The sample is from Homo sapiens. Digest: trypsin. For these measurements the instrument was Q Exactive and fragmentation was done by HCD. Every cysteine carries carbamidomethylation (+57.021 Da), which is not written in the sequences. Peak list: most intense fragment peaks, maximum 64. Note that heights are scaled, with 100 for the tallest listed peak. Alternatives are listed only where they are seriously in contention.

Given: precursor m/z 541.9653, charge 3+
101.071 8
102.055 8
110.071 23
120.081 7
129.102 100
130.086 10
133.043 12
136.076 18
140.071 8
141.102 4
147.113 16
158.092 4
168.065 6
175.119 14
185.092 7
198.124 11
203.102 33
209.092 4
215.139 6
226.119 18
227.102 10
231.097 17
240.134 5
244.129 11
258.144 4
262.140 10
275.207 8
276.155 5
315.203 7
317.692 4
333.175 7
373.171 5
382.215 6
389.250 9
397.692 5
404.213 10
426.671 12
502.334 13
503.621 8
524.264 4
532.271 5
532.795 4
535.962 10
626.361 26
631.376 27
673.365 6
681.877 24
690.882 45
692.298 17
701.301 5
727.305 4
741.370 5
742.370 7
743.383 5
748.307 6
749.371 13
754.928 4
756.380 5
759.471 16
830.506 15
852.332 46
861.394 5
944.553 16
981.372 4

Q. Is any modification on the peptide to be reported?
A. Yes, the peptide has deamidation on N1.

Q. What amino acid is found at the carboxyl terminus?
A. Arginine (R)

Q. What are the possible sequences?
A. N[Deamidated]KEGLHNAKEILTR, near certain

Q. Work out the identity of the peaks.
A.
* 175.12 = y(1)
* 389.25 = y(3)
* 502.33 = y(4)
* 631.38 = y(5)
* 759.47 = y(6)
* 830.51 = y(7)
* 944.55 = y(8)
* 626.36 = y(11)++
* 690.88 = y(12)++
* 754.93 = y(13)++
* 503.62 = y(13)+++
* 244.13 = b(2)
* 373.17 = b(3)
* 397.69 = b(7)++
* 158.09 = y(1)-NH3
* 532.80 = y(9)-NH3++
* 681.88 = y(12)-H2O++
* 226.12 = b(2)-H2O
* 227.10 = b(2)-NH3
* 535.96 = p-H2O+++
* 102.06 = imm E
* 110.07 = imm H